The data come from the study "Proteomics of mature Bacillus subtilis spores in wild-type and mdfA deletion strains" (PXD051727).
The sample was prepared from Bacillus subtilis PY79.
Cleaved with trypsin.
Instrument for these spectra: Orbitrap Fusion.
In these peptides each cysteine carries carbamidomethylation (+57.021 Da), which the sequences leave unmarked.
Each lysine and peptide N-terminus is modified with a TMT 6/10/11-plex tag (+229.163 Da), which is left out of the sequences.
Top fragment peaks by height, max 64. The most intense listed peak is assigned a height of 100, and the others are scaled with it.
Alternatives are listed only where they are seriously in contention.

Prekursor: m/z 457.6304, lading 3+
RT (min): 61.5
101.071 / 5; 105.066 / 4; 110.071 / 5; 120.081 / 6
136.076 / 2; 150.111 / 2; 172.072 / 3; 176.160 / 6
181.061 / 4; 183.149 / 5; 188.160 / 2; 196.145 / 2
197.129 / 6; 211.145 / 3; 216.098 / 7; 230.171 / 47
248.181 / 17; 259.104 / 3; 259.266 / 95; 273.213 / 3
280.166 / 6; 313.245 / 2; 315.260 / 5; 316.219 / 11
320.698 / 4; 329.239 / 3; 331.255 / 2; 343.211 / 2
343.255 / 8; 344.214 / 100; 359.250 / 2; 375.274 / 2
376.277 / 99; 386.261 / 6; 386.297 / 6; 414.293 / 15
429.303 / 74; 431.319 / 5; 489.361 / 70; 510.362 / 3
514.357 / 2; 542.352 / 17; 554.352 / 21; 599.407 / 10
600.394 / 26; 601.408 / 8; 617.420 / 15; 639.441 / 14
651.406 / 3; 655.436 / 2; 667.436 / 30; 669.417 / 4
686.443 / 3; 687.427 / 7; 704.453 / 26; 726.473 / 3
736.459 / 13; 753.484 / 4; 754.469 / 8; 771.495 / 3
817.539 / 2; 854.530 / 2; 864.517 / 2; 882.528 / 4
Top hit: NIPLSQLK
Confidence: confident, 99%
Competing matches: none
Modifications: only the fixed ones; Calculated monoisotopic mass: 1369.8699 Da; Precursor mass error: -0.4 ppm; Observed mass: 1369.869 Da
Interpreted peaks: 344.214 is b1+, 376.277 is y1+, 429.303 is a2+, 489.361 is y2+, 230.171 is cleaved tag, 667.436 is b4+, 704.453 is y4+, 600.394 is y3-NH3+, 554.352 is b3+, 617.420 is y3+, 639.441 is a4+, 736.459 is b5-H2O+, 316.219 is a1+, 599.407 is y3-H2O+, 754.469 is b5+, 687.427 is y4-NH3+, 216.098 is int(SQ), 183.149 is int(IP-CO), 101.071 is immonium Q, 882.528 is b6+, 686.443 is y4-H2O+, 211.145 is int(IP), 726.473 is a5+, 854.530 is a6+, 817.539 is y5+, 359.250 is y1-NH3+, 864.517 is b6-H2O+